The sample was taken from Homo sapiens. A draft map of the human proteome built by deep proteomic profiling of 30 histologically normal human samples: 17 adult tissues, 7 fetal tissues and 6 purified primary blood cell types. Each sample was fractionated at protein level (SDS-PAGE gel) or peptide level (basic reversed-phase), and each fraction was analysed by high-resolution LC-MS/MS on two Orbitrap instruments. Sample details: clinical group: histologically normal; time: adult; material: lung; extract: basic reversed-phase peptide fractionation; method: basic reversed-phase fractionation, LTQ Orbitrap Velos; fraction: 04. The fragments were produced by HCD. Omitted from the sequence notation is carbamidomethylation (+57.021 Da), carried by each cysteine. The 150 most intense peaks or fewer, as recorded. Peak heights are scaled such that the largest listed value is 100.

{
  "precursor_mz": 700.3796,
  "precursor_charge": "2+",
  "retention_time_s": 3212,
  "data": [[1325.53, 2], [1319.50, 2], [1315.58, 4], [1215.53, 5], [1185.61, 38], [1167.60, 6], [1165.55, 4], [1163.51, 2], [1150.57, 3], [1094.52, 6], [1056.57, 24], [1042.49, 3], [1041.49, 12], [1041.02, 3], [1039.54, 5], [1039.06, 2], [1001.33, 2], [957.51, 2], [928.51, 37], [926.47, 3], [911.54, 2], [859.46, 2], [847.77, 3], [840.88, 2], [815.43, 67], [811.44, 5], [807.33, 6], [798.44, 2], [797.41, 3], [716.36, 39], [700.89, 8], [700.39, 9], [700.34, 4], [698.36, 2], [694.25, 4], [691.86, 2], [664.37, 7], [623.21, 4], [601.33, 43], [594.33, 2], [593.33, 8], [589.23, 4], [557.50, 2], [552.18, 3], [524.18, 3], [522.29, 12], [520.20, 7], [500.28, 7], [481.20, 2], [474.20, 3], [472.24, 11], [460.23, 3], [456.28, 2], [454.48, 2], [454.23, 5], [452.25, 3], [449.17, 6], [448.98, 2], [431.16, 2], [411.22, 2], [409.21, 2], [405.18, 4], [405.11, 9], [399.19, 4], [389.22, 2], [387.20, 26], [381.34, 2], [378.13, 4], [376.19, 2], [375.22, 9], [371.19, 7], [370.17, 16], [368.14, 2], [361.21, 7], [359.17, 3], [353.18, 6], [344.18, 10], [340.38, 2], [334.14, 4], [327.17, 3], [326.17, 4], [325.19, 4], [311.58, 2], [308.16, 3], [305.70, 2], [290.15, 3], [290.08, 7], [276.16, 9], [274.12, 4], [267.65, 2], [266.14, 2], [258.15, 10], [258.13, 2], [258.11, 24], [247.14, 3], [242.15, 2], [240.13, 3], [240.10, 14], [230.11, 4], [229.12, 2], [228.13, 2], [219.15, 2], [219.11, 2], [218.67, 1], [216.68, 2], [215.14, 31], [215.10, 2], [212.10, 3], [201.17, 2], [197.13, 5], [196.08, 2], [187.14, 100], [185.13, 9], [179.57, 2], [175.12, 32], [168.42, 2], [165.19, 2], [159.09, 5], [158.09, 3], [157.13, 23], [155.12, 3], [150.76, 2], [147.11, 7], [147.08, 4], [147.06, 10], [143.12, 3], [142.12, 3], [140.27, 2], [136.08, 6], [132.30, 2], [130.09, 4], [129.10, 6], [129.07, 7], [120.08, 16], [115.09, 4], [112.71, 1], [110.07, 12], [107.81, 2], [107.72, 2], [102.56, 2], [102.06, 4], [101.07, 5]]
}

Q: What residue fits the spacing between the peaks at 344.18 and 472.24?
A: It works out to 128.06, which fits glutamine (Q) (residue mass 128.06).

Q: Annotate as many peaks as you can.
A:
y1+	175.12
y3+	387.20
y4+	500.28
y5+	601.33
y6+	716.36
y7+	815.43
y8+	928.51
y9+	1056.57
y10+	1185.61
b2+	215.14
b3+	344.18
b4+	472.24
y1-NH3+	158.09
y3-NH3+	370.17
y7-H2O+	797.41
y9-NH3+	1039.54
y10-H2O+	1167.60
b2-H2O+	197.13
b3-H2O+	326.17
b4-H2O+	454.23
a2+	187.14
precursor-NH3++	691.86
VD internal	215.10
EQ-CO internal	230.11
EQ-H2O internal	240.10
QI internal	242.15
EQ internal	258.11
IEQ-H2O internal	353.18
IEQ internal	371.19
imm. Q	101.07
imm. E	102.06

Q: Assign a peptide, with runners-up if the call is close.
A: TIEQIVDTLPDR
Probability correct: 99%
Not ruled out: none found